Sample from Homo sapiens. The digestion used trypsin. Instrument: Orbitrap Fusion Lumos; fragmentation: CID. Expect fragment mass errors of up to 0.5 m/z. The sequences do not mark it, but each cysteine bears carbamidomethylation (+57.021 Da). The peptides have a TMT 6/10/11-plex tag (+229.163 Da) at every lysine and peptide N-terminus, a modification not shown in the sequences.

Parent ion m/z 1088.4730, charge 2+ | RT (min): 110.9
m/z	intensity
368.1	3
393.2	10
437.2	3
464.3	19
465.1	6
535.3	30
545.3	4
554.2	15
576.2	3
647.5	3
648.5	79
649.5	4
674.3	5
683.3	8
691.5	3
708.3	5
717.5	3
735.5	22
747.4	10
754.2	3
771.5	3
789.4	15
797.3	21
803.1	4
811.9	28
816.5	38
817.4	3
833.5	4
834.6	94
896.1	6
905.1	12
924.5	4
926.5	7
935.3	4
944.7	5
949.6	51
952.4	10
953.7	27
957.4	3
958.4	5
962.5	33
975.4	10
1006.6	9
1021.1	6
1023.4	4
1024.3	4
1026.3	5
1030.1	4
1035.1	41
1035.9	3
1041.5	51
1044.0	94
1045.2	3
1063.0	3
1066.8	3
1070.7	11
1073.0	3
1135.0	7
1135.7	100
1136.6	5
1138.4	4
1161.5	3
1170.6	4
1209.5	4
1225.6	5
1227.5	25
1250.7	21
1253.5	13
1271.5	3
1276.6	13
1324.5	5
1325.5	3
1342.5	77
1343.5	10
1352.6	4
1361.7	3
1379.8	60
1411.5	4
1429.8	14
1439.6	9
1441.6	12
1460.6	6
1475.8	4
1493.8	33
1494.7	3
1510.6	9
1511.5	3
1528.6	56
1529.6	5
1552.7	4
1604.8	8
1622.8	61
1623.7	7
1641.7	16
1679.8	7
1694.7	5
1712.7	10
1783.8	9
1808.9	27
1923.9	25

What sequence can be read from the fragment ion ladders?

The precursor's neutral mass is 2174.931 Da, given m/z 1088.4730 and charge 2+.

From a start of water plus a proton (19.018), the y ions read from the C-terminal end:
y 368.1: +349.1 = a mass that would fit W + Y
y 554.2: +186.1 = a mass that would fit W, or A + D, or E + G, or S + V
y 683.3: +129.1 = E
y 797.3: +114.0 = N
y 926.5: +129.2 = E
y 1041.5: +115.0 = D
y 1170.6: +129.1 = E
y 1227.5: +56.9 = G
y 1342.5: +115.0 = D
y 1441.6: +99.1 = V
y 1528.6: +87.0 = S
y 1641.7: +113.1 = L/I
y 1712.7: +71.0 = A
y 1783.8: +71.1 = A
Difference between MH+ and the last y ion: 392.1 = Y with the terminal +229.16

The b series goes from the N-terminus, and its starting value is a proton (1.007):
b1 393.2: +392.2 = Y with the terminal +229.16
b2 464.3: +71.1 = A
b3 535.3: +71.0 = A
b4 648.5: +113.2 = L/I
b5 735.5: +87.0 = S
b6 834.6: +99.1 = V
b7 949.6: +115.0 = D
b8 1006.6: +57.0 = G
b9 1135.7: +129.1 = E
b10 1250.7: +115.0 = D
b11 1379.8: +129.1 = E
b12 1493.8: +114.0 = N
b13 1622.8: +129.0 = E
b14 1679.8: +57.0 = G
b15 1808.9: +129.1 = E
b16 1923.9: +115.0 = D
Subtracting water and the last b ion from MH+: 234.0 = a mass that would fit A + Y, or F + S, or H + P, or M(+15.99) + S

Together the steps give YAALSVDGEDENEGED<gap 234.0>, with each open stretch written as its mass. L stands for leucine or isoleucine, which have the same mass.

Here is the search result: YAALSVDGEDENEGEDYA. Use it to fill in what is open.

234.0 Da is YA, whose residues add up to 234.100.
Calculated mass 2174.933 Da; observed 2174.931 Da.

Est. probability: 99%
Identified fragments:
1135.7 b9
834.6 b6
648.5 b4
1342.5 y12
1622.8 b13
1379.8 b11
1528.6 y14
949.6 b7
1041.5 y9
816.5 b6-H2O
1493.8 b12
535.3 b3
1808.9 b15
1227.5 y11
1923.9 b16
735.5 b5
797.3 y7
1250.7 b10
464.3 b2
1641.7 y15
554.2 y5
1441.6 y13
1712.7 y16
1343.5 y12 13C
393.2 b1
1006.6 b8
1783.8 y17
1510.6 y14-H2O
1604.8 b13-H2O
683.3 y6
1679.8 b14
926.5 y8
465.1 b2 13C
1324.5 y12-H2O
1136.6 b9 13C
1694.7 y16-H2O
1529.6 y14 13C
1475.8 b12-H2O
649.5 b4 13C
1023.4 y9-H2O
1170.6 y10
1209.5 y11-H2O
1361.7 b11-H2O
817.4 b6-H2O 13C
1494.7 b12 13C
717.5 b5-H2O
368.1 y3